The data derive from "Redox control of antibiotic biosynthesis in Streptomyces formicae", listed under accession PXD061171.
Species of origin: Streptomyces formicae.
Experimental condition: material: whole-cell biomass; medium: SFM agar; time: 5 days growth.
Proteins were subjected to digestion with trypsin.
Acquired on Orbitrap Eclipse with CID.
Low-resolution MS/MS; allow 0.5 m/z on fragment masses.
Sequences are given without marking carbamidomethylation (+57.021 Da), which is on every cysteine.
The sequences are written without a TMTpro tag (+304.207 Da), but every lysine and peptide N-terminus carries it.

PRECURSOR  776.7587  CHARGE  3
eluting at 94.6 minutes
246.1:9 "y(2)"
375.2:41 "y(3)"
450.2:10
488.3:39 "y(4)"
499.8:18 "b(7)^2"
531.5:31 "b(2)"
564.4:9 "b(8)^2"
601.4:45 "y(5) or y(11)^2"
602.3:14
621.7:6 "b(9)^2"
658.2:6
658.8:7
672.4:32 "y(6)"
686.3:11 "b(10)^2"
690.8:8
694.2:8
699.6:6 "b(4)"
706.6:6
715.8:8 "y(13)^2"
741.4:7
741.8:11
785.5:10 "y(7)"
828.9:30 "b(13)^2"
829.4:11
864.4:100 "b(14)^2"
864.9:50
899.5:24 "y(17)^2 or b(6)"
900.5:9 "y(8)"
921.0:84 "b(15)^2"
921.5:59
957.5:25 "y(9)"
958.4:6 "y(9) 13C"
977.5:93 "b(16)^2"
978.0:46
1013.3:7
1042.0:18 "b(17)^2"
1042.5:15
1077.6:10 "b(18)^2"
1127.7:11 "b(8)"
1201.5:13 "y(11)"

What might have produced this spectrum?
* LLPAAEVEDEGDLALLEAR (confident, 99%)

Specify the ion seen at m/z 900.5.
Identity of m/z 900.5: y(8) - the last 8 residues (DLALLEAR), charge 1+.

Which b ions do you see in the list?
b2, b4, b7, b8, b9, b10, b13, b14, b15, b16, b17 and b18.